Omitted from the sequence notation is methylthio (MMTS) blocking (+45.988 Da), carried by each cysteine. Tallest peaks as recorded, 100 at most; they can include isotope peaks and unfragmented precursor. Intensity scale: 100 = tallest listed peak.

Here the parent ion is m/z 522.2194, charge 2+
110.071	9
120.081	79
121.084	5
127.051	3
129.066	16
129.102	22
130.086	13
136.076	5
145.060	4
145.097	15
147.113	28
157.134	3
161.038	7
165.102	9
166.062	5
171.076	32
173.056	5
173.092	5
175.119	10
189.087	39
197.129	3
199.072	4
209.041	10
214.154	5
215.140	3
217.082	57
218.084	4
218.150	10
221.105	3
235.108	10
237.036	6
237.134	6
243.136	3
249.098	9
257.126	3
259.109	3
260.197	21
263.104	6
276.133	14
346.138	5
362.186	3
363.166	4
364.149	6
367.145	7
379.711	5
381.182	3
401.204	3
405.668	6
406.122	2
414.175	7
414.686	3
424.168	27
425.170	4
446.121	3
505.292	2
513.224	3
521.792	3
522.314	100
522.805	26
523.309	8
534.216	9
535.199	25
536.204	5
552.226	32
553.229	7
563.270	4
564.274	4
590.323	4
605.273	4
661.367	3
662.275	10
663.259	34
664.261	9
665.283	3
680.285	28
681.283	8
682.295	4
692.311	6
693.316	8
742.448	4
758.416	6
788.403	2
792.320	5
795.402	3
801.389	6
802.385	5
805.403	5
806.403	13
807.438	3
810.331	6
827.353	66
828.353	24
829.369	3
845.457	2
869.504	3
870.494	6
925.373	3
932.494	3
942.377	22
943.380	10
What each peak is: y_1 +K 147.113; y_2 +A 218.150; y_3 +C 367.145; y_4 +G 424.168; y_5 +Q 552.226; y_6 +Q 680.285; y_7 +F 827.353; y_8 +D 942.377; b_2 +TD 217.082; b_3 +F 364.149; y_1-H2O 129.102; y_1-NH3 130.086; y_5-NH3 535.199; y_6-NH3 663.259; y_7-NH3 810.331; y_7-NH3++ 405.668; b_2-H2O 199.072; b_3-H2O 346.138; a_2 189.087; int(DF-CO) 235.108; int(QQ) 257.126; int(DF) 263.104; int(FQ) 276.133; int(QGCA) 406.122; Imm-F 120.081; Imm-F isotope 121.084; b_2 isotope 218.084; y_4 isotope 425.170; y_5-NH3 isotope 536.204; y_5 isotope 553.229; y_6-NH3 isotope 664.261; y_6 isotope 681.283; y_7 isotope 828.353; y_8 isotope 943.380
Assignment: TDFQQGCAK
Estimated confidence: 99%
Next best: none
Molecular formula: C42H66N12O15S2 | Intensity explained: 56% | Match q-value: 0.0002 | Protein: Persulfide dioxygenase ETHE1, mitochondrial (Ethe1, A6J903) | Taxon: Rattus norvegicus | Precursor neutral mass: 1042.424 Da

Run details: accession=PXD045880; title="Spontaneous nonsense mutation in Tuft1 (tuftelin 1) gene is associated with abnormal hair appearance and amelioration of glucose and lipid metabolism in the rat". Material from Rattus norvegicus was analysed. Experimental condition: strain: BXH6 recombinant inbred; material: liver; genotype: Tuft1 nonsense mutant. The protease here was trypsin. Mass spectrometer: Orbitrap Exploris 480. Fragmentation method: HCD.